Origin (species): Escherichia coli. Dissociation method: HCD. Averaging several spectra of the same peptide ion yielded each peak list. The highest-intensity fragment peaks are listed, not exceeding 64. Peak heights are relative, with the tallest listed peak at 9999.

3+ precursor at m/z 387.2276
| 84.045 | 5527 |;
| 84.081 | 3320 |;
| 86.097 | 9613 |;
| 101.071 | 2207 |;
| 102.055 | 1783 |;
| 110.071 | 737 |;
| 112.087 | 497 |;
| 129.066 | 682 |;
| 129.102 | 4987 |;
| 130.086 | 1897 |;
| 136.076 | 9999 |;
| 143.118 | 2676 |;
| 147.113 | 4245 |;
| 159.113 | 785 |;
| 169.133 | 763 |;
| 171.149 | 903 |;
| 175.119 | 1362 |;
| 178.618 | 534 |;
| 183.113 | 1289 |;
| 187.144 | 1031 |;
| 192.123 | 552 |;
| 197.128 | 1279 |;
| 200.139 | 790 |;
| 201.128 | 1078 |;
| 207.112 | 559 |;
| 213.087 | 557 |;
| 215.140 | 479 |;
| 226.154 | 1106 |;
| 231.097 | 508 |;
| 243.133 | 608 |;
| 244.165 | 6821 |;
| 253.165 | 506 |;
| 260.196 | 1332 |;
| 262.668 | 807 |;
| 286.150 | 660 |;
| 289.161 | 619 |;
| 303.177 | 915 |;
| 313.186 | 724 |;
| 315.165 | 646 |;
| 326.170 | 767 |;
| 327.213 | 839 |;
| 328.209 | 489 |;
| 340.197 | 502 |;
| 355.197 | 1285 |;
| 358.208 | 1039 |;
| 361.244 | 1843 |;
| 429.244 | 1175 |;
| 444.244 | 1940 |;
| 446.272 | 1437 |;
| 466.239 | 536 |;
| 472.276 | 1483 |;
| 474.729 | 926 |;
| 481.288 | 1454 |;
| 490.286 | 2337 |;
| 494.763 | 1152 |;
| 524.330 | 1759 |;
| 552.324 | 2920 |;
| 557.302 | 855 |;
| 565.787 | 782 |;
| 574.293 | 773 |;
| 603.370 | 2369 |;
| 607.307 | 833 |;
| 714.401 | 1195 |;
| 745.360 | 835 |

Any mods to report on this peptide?
None to report.

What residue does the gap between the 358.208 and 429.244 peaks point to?
A gap of 71.036 fits alanine (A), residue mass 71.037.

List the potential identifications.
AKASAQLETIK - 0.99

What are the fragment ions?
84.045 [imm. E-H2O]; 84.081 [imm. K-NH3]; 86.097 [imm. L/I]; 101.071 [imm. Q]; 102.055 [imm. E]; 129.102 [y1-H2O]; 130.086 [y1-NH3]; 147.113 [y1]; 183.113 [b2-NH3]; 200.139 [b2]; 253.165 [b3-H2O]; 260.196 [y2]; 313.186 [AQL internal]; 340.197 [b4-H2O]; 358.208 [b4]; 361.244 [y3]; 429.244 [b5]; 472.276 [y4-H2O]; 490.286 [y4]; 557.302 [b6]; 603.370 [y5]; 714.401 [y6-NH3]

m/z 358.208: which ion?
The signal at m/z 358.208 is annotated b4: the first 4 residues (AKAS), charge 1+.